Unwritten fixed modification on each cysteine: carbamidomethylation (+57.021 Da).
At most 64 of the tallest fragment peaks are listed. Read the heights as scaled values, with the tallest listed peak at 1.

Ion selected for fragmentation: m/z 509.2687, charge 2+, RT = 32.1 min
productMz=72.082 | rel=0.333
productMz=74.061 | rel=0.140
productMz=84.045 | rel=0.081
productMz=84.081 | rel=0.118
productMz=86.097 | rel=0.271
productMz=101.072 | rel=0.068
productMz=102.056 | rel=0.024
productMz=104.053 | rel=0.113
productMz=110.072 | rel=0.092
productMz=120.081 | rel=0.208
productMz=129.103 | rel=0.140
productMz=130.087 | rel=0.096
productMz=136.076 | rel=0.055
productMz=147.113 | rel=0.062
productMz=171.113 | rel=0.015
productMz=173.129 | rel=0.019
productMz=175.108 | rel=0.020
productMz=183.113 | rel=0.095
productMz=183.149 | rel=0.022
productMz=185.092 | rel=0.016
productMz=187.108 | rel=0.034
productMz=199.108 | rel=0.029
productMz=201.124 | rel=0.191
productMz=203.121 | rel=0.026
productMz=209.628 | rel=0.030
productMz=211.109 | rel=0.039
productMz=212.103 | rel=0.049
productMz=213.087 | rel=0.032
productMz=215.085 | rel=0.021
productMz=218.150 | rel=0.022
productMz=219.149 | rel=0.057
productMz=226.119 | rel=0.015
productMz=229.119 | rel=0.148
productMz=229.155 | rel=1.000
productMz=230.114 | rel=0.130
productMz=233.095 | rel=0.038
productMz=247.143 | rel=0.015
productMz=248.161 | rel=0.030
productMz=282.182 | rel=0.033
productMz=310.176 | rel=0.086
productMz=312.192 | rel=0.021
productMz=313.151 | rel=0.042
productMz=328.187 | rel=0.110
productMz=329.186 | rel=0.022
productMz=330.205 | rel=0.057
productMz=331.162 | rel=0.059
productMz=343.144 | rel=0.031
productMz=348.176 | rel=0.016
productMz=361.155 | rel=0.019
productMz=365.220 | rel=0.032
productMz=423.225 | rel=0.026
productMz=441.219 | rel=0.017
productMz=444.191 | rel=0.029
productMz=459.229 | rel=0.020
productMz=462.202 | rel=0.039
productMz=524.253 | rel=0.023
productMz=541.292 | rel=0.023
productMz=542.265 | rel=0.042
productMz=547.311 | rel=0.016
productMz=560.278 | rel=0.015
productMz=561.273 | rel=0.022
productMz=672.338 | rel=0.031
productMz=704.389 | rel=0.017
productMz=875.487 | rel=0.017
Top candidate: EVVMTQTPL
Estimated confidence: 99%
Modified residues: none; Formula: C44H76N10O15S; Monoisotopic mass: 1016.5212 Da; Matched intensity: 69%; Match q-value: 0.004; Order not fixed by the main ion series: E1-V2, P8-L9
Annotation: 229.155 -> y2, 72.082 -> imm(V), 86.097 -> imm(L/I), 201.124 -> a2, 229.119 -> b2, 74.061 -> imm(T), 230.114 -> int(TQ), 104.053 -> imm(M), 328.187 -> b3, 310.176 -> b3-H2O, 84.045 -> imm(E-H2O), 101.072 -> imm(Q), 331.162 -> int(TQT), 330.205 -> y3, 212.103 -> int(TQ-H2O), 542.265 -> b5-H2O, 313.151 -> int(TQT-H2O), 211.109 -> b2-H2O, 462.202 -> int(MTQT), 233.095 -> int(MT), 343.144 -> int(MTQ-H2O), 672.338 -> y6-H2O, 199.108 -> int(TP), 102.056 -> a1, 312.192 -> y3-H2O, 215.085 -> int(MT-H2O), 459.229 -> b4, 361.155 -> int(MTQ), 441.219 -> b4-H2O, 171.113 -> int(TP-CO), 560.278 -> b5

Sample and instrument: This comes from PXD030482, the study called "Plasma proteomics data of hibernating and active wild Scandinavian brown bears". This one is from Ursus arctos arctos. Experimental condition: material: blood plasma (EDTA); extract: 50K MWCO filter permeate. For digestion, trypsin was used. The peptide ions were fragmented by HCD; the mass spectrometer was Q Exactive HF.